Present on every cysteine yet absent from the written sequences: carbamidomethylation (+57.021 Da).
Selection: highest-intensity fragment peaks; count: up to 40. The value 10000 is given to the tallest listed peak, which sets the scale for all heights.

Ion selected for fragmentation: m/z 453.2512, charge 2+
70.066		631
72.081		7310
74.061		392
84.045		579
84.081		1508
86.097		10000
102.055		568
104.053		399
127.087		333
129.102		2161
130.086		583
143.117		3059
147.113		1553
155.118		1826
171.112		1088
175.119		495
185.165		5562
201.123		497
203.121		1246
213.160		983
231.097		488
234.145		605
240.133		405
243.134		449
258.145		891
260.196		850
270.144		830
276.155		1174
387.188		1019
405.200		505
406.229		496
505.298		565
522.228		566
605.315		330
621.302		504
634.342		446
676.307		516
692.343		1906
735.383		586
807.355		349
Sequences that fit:
1) GLTEVTASK (very strong, 99%)
Calculated monoisotopic mass: 904.4866 Da | Precursor mass error: +1.4 ppm | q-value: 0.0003 | Residues whose order the peaks leave open: G1-L2, T6-A7
Interpreted peaks: 86.097 [immonium L/I]; 72.081 [immonium V]; 143.117 [a2]; 129.102 [y1-H2O]; 147.113 [y1]; 84.081 [immonium K-NH3]; 171.112 [b2]; 234.145 [y2]; 735.383 [y7]; 130.086 [y1-NH3]; 84.045 [immonium E-H2O]; 102.055 [immonium E]; 505.298 [y5]; 201.123 [internal VT]; 406.229 [y4]; 231.097 [internal TE]; 634.342 [y6]; 74.061 [immonium T]

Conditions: Organism: Dreissena polymorpha. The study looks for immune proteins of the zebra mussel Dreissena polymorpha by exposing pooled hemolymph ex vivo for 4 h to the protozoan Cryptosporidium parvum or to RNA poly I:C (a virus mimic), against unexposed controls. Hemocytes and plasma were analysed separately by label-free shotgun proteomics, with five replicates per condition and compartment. Digestion enzyme: trypsin. Mass spectrometer: Q Exactive HF.